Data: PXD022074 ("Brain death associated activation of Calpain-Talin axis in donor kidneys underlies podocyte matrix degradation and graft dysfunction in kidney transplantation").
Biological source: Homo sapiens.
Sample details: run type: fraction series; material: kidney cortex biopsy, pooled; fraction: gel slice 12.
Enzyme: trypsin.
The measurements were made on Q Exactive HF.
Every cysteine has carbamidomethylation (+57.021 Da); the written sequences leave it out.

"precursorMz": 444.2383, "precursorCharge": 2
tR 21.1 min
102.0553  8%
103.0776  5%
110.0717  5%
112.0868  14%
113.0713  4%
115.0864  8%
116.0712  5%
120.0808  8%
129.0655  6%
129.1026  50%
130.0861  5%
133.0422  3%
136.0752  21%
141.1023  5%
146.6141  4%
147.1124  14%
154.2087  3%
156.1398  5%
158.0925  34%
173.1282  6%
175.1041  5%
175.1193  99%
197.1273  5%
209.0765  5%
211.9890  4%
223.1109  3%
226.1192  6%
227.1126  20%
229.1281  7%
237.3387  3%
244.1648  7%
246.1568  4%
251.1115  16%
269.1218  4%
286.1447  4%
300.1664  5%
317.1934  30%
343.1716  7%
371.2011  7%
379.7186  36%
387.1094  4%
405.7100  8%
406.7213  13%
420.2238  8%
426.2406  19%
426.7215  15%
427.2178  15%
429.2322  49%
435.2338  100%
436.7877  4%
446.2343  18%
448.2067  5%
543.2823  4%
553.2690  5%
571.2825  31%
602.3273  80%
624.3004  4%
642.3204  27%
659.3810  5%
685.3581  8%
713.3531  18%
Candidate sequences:
#1 [Acetyl]-SRGVEAAR (85%)
Modifications: acetylation on the N-terminus; Elemental formula: C35H62N14O13; Monoisotopic mass: 886.4621 Da; Share of listed intensity explained: 59%; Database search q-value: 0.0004; Protein: Glucose-6-phosphate isomerase (GPI, P06744); Organism: Homo sapiens; Measured neutral mass: 886.462 Da
Peak labels:
- 175.12: y1
- 246.16: y2
- 317.19: y3
- 446.23: y4
- 602.33: y6
- 379.72: y7 2+
- 343.17: b3
- 571.28: b5
- 286.14: b5 2+
- 642.32: b6
- 713.35: b7
- 158.09: y1-NH3
- 229.13: y2-NH3
- 300.17: y3-NH3
- 371.20: y7-NH3 2+
- 269.12: b2-NH3
- 553.27: b5-H2O
- 624.30: b6-H2O
- 102.06: a1
- 685.36: a7
- 435.23: parent-H2O 2+
- 112.09: immonium R-NH3